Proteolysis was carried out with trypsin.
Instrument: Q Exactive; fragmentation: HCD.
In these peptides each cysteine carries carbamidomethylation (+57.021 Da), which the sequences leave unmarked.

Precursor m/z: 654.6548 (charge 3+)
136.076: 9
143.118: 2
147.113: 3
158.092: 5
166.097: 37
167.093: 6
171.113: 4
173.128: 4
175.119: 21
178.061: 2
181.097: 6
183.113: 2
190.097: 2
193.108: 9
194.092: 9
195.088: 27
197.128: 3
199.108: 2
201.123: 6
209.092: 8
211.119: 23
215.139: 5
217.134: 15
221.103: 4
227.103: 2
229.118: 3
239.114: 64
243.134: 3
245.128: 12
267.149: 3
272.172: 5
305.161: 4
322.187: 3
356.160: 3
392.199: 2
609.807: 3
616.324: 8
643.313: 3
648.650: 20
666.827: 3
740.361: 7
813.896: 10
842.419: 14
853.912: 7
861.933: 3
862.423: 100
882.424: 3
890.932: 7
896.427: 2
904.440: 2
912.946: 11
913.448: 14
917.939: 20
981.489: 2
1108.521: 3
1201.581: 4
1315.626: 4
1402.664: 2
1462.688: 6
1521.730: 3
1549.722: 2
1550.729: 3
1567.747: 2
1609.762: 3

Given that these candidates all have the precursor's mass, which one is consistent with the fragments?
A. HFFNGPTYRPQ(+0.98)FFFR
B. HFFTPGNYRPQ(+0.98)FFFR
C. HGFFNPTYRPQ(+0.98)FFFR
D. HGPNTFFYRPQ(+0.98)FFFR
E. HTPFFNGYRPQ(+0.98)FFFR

The answer is E. b and y ions matched: 5 for A, 6 for B, 6 for C, 6 for D and 11 for E.

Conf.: 0.98
Peak labels: 136.08 -> imm Y; 158.09 -> y1-NH3; 171.11 -> int. TP-CO; 175.12 -> y1; 181.10 -> int. TP-H2O; 199.11 -> int. TP; 211.12 -> a2; 217.13 -> int. PF-CO; 221.10 -> b2-H2O; 227.10 -> int. PQ(+0.98); 239.11 -> b2; 245.13 -> int. PF; 305.16 -> y2-NH3; 322.19 -> y2; 392.20 -> int. PFF; 609.81 -> y9 2+; 616.32 -> y4; 648.65 -> p-H2O 3+; 666.83 -> y10 2+; 740.36 -> y11 2+; 813.90 -> y12 2+; 842.42 -> y6; 853.91 -> y13-NH3 2+; 862.42 -> y13 2+; 904.44 -> y14-NH3 2+; 912.95 -> y14 2+; 913.45 -> y14 2+ iso1; 981.49 -> y7-NH3; 1201.58 -> y9-NH3; 1315.63 -> y10-NH3; 1462.69 -> y11-NH3; 1609.76 -> y12-NH3